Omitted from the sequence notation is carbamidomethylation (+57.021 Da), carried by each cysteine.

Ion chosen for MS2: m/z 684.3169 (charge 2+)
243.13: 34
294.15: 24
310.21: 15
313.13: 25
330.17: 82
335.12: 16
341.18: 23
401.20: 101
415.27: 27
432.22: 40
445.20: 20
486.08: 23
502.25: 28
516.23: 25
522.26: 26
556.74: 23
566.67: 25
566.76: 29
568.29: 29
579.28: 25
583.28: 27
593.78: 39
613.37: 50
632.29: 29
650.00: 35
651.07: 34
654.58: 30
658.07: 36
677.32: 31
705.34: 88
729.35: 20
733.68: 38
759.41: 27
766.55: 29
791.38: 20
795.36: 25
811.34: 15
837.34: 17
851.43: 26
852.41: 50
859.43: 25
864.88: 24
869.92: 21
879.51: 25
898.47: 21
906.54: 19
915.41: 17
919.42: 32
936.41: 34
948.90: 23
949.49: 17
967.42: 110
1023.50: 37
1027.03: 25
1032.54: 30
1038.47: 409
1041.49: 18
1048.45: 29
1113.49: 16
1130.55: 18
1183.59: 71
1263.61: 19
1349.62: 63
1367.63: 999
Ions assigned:
432.22	y3 +IHY
705.34	y5 +CI
852.41	y6 +F
967.42	y7 +D
1038.47	y8 +A
330.17	b2 +DK[hydroxyisobutyryl]
401.20	b3 +A
516.23	b4 +D
936.41	b7 +FCI
593.78	b9++ +IH
313.13	b2-NH3
1367.63	precursor
Best match: DK[hydroxyisobutyryl]ADFCIIHY
Confidence in the match: 0.90
Modified residues: hydroxyisobutyrylation on K2
Elemental formula: C62H90N14O19S
Precursor error: -2.6 ppm
Bond coverage: 6 of 9
Termini: one end was not made by the enzyme
Order not shown by the fragments: D1-K2, C6-I7, I8-H9

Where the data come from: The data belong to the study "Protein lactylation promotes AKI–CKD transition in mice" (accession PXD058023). Organism: Mus musculus. Sample conditions: material: kidney. Digest: trypsin. The mass spectrometer was timsTOF Pro. The peak lists were processed by MaxQuant, which moves fragments of known charge to their 1+ m/z.